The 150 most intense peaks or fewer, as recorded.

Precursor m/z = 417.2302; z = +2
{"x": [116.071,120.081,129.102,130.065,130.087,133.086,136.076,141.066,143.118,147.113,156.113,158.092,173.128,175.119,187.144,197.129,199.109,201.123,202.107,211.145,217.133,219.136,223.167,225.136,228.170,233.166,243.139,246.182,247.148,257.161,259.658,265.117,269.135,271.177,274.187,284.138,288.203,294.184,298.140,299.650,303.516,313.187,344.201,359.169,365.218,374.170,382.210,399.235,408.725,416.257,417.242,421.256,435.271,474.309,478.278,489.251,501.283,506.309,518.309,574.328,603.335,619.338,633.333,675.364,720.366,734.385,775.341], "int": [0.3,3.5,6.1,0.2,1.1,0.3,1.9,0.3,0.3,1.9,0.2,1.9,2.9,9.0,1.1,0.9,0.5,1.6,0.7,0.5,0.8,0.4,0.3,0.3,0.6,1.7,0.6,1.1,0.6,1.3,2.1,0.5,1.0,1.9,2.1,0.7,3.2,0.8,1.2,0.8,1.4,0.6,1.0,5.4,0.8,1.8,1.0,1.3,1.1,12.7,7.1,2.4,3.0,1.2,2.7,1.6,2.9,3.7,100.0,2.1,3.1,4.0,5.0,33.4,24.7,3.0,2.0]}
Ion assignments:
y1 175.119
y2 274.187
y3 421.256
y4 518.309
y4²⁺ 259.658
y5 633.333
y6 720.366
b2 201.123
y1-NH3 158.092
y2-NH3 257.161
y4-NH3 501.283
b3-H2O 298.140
a2 173.128
immonium F 120.081
Proposed peptide: LSDPFVR
Estimated probability: 99%
Modifications: none | Mass error: +1.9 ppm | Protein match: Saccharopine dehydrogenase NADP binding domain-containing protein (CHLRE_16g666050v5, A8JF72) | Observed mass: 832.446 Da | Residues whose order the peaks leave open: none

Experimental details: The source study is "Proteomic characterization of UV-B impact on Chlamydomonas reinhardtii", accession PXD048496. Sample organism: Chlamydomonas reinhardtii. The sample: material: cells, membrane-enriched pellet; treatment: control (UV-B blocked); time: 16 h; medium: High Salt Medium. The proteins had been digested by trypsin. The mass spectrometer was Q Exactive HF.